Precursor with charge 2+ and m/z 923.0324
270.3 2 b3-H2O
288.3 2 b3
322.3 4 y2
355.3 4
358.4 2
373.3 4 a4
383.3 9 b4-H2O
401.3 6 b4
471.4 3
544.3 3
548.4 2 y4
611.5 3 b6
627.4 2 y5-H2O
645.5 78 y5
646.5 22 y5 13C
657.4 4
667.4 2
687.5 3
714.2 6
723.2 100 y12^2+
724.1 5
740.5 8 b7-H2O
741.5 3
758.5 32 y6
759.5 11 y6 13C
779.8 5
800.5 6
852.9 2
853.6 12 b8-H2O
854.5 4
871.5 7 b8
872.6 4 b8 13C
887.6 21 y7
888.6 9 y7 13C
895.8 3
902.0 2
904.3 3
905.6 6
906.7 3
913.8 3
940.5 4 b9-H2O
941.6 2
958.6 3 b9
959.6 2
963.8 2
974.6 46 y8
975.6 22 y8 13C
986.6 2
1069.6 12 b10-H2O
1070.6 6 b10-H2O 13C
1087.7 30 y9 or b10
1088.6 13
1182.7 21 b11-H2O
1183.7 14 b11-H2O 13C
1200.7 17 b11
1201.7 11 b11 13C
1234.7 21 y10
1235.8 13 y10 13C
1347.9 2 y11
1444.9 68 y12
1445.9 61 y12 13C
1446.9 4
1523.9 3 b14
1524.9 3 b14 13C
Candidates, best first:
* ADTIPIFLSEIPLLFR (prob. 0.99)
Modifications: none
Formula: C89H141N19O23
Precursor mass error: +3.0 ppm
Intensity explained: 88%
Bonds covered: 10 of 15
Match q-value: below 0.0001
Measured neutral mass: 1844.050 Da
Residues whose order the peaks leave open: A1-T3, F7-L8, F15-R16

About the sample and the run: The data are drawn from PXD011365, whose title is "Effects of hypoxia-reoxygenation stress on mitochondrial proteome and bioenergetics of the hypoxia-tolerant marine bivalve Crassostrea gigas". This one is from Magallana gigas. Sample details: material: gill mitochondria; extract: phosphoprotein-enriched mitochondrial proteins. Proteins were proteolysed with trypsin. The fragment scans are low resolution (about ±0.5 m/z).